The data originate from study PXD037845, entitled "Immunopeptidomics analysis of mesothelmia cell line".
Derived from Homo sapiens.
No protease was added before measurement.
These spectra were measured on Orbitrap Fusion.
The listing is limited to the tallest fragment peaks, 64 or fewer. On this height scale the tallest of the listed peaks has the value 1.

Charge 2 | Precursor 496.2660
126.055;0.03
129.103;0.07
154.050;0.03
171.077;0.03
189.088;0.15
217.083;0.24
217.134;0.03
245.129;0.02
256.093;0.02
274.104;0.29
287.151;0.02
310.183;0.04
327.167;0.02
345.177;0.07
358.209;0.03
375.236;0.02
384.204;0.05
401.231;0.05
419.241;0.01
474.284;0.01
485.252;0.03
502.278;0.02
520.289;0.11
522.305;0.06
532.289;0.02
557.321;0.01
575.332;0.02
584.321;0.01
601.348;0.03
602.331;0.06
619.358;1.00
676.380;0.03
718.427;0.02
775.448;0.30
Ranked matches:
* SEGVPFRTV (0.99)
Molecular formula: C44H70N12O14
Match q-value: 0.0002
Organism: Homo sapiens
Explained peaks:
| m/z | ion |
|---|---|
| 189.088 | a2 |
| 217.083 | b2 |
| 217.134 | internal-PF-CO |
| 245.129 | internal-PF |
| 256.093 | b3-H2O |
| 274.104 | b3 |
| 310.183 | y5²⁺ |
| 358.209 | y3-NH3 |
| 375.236 | y3 |
| 401.231 | internal-PFR |
| 502.278 | internal-PFRT |
| 522.305 | y4 |
| 601.348 | y5-H2O |
| 602.331 | y5-NH3 |
| 619.358 | y5 |
| 718.427 | y6 |
| 775.448 | y7 |